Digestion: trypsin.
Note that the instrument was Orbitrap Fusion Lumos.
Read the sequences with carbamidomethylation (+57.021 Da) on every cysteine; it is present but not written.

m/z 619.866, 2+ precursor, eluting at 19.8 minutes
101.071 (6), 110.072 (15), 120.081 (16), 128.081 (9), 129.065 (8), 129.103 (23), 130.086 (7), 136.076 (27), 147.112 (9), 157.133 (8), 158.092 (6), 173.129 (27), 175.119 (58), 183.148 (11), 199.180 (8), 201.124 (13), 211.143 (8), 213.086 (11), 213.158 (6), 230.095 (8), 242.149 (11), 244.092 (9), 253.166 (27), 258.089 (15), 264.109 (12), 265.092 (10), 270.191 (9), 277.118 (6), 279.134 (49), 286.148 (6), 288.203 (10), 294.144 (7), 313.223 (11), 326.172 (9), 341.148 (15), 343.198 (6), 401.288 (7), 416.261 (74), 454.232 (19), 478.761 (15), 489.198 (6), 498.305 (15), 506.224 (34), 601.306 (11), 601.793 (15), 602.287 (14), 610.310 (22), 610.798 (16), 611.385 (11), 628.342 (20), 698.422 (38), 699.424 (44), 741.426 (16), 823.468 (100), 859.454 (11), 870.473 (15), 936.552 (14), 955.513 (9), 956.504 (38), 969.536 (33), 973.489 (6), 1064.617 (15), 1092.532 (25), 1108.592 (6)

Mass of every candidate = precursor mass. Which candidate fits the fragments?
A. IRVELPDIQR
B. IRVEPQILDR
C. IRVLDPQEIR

IRVELPDIQR, choice A. Per candidate, the matched b and y ions number 12 for A, 7 for B and 6 for C.

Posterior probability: 99%
Ion assignments: immonium Q = 101.071, y1-NH3 = 158.092, y1 = 175.119, b2-NH3 = 253.166, b2 = 270.191, y2-NH3 = 286.148, LPD internal = 326.172, y3 = 416.261, PDIQ internal = 454.232, b4 = 498.305, b5 = 611.385, y5 = 628.342, y6 = 741.426, b7 = 823.468, y7 = 870.473, b8 = 936.552, y8 = 969.536, b9 = 1064.617